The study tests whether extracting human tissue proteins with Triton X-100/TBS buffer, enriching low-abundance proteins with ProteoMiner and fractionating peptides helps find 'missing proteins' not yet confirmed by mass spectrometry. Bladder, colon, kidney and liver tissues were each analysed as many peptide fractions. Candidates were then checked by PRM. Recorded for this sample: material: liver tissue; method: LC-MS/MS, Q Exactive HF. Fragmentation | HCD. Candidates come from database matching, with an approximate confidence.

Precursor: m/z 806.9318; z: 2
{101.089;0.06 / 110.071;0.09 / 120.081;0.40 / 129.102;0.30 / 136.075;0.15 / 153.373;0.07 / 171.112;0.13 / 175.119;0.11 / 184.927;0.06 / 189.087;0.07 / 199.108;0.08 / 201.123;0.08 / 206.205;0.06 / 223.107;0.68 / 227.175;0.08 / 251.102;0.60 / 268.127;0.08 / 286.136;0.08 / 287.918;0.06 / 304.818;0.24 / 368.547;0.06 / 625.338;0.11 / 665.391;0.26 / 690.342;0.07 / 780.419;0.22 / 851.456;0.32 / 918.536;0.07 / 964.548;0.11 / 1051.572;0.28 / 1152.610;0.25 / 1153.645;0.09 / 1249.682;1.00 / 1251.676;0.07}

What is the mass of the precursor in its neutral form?
1611.849 Da. Working: subtract the proton mass 1.00728 from the m/z, then multiply by 2.

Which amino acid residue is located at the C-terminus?
Arginine, written R.

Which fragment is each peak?
immonium Y = 136.075, int PT-CO = 171.112, y1 = 175.119, int TS = 189.087, int PT = 199.108, int SL = 201.123, a2 = 223.107, int IL = 227.175, b2 = 251.102, int PTS-H2O = 268.127, int PTS = 286.136, y11(2+) = 625.338, y5 = 665.391, y6 = 780.419, y7 = 851.456, y8 = 964.548, y9 = 1051.572, y10 = 1152.610, y11 = 1249.682

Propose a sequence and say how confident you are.
SYLPTSLADYILTR (high, 99%)

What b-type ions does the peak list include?
b2.

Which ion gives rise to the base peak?
You are looking at y11 at m/z 1249.682, which corresponds to the last 11 residues (PTSLADYILTR), charge 1+.

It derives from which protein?
17-beta-hydroxysteroid dehydrogenase type 6 (HSD17B6, O14756), residues 295 to 308.